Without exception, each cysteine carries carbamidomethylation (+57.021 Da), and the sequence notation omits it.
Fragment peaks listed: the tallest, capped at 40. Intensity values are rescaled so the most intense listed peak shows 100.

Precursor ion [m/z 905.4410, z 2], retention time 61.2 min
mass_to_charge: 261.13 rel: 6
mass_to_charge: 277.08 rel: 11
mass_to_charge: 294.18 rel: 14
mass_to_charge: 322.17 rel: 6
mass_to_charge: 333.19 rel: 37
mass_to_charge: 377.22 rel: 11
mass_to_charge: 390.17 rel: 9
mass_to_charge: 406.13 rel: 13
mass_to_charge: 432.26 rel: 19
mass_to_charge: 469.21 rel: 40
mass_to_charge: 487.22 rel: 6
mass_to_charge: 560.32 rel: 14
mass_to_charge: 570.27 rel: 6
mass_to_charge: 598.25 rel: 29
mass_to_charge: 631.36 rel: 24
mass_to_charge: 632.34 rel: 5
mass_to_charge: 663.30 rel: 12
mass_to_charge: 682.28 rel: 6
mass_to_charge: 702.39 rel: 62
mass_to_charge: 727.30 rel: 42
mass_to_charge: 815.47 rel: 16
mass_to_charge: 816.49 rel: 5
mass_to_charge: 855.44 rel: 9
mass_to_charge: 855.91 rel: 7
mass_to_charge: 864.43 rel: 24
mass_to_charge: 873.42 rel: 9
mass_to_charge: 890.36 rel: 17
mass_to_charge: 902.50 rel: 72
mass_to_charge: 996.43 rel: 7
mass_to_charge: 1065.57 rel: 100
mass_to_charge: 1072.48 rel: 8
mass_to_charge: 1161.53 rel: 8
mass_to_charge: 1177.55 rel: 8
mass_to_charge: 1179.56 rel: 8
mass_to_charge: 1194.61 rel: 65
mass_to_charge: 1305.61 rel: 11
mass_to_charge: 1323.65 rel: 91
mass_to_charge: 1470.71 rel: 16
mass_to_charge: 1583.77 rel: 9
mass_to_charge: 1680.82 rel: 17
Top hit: EPLM[+15.9949]EEYSIAAQVWK
Confidence in the match: 0.99
Elemental formula: C82H124N18O26S | Error: +1.1 ppm | Cleavages seen: 13 of 14 | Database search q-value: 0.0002 | Observed mass: 1808.867 Da | Stretches of unproven order: W14-K15
Peak annotations:
mz,ion
261.13,internal LM[+15.9949]
277.08,internal M[+15.9949]E
322.17,b3-H2O
333.19,y2
390.17,internal LM[+15.9949]E
406.13,internal M[+15.9949]EE
432.26,y3
469.21,b4-H2O
487.22,b4
560.32,y4
598.25,b5-H2O
631.36,y5
702.39,y6
727.30,b6-H2O
815.47,y7
890.36,b7-H2O
902.50,y8
1065.57,y9
1194.61,y10
1323.65,y11
1470.71,y12
1583.77,y13
1680.82,y14

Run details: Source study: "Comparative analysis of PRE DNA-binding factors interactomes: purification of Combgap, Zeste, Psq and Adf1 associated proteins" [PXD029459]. The biological material was derived from Drosophila melanogaster. Recorded for this sample: strain: S2 cells; material: nuclear extract; extract: immunoprecipitation eluate. The peptides come from proteins digested with trypsin. What were the spectra measured on? Orbitrap Fusion Lumos.